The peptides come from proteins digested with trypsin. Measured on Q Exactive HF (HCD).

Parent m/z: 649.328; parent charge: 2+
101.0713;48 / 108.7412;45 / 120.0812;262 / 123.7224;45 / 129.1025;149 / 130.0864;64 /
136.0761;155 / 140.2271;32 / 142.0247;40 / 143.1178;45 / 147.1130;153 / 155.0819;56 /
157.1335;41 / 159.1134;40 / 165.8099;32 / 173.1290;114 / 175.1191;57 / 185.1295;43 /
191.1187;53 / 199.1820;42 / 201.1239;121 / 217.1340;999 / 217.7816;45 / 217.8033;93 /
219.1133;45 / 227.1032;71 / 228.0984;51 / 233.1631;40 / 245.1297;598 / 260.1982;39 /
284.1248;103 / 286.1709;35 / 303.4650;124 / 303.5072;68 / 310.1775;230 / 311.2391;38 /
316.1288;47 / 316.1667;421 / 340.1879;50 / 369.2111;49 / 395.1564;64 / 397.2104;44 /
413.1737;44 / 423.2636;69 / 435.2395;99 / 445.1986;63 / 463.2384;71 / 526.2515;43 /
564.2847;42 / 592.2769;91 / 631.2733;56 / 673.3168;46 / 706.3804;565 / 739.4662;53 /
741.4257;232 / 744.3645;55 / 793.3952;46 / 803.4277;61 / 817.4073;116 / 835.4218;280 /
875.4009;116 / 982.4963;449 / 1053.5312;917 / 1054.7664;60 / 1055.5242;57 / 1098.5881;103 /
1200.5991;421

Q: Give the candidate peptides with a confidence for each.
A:
1. PFAFEGPEIYK, 99%

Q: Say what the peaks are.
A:
F immonium: 120.0812
y1-H2O: 129.1025
y1-NH3: 130.0864
Y immonium: 136.0761
y1: 147.1130
internal-GP: 155.0819
internal-FA-CO: 191.1187
a2: 217.1340
internal-FA: 219.1133
internal-PE: 227.1032
b2: 245.1297
internal-EGP: 284.1248
y2: 310.1775
b3: 316.1667
internal-PEI: 340.1879
internal-GPEI: 397.2104
y3: 423.2636
a4: 435.2395
b4: 463.2384
a5: 564.2847
b5: 592.2769
y6: 706.3804
y7-H2O: 817.4073
y7: 835.4218
b8: 875.4009
y8: 982.4963
y9: 1053.5312
y10: 1200.5991

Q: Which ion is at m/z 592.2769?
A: The peak at m/z 592.2769 is the ion b5, which here means the first 5 residues (PFAFE), charge 1+.